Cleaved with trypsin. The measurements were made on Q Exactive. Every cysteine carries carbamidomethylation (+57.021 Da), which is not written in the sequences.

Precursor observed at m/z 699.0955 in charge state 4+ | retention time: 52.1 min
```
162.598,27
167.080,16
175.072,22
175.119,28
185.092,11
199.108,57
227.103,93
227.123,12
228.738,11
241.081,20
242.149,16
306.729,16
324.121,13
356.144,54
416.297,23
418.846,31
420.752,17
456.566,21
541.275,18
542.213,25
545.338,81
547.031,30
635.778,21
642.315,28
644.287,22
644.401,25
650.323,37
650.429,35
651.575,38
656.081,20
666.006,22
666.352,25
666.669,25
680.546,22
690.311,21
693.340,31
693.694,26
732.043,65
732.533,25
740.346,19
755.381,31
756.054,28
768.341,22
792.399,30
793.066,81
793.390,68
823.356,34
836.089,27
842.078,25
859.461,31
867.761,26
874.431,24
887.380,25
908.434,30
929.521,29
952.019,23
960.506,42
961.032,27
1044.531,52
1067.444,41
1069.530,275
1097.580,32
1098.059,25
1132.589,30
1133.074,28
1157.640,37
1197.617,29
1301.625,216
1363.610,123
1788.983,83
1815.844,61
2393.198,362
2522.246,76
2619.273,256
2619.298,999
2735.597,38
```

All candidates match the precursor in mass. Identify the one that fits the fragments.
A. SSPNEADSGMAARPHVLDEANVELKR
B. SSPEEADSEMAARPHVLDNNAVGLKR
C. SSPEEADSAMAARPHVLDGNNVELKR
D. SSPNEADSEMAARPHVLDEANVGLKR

SSPEEADSAMAARPHVLDGNNVELKR, choice C.

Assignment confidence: very high, 99%
Peak assignments:
y(24)	2619.298
y(22)	2393.198
b(25)	2619.273
b(25)-NH3^2	1301.625
internal PE	227.103
y(16)	1788.983
y(4)	545.338
y(23)	2522.246
internal PE-CO	199.108
internal PEE	356.144
y(9)	1044.531
y(17)^2	960.506
y(10)	1157.640
y(15)^2	859.461
y(21)^3	755.381
y(21)^2	1132.589
y(8)	929.521
y(1)	175.119
internal PEEAD	542.213
y(5)	644.401
y(17)-NH3^2	952.019
y(3)	416.297
b(2)	175.072
internal SP-H2O	167.080
internal SP	185.092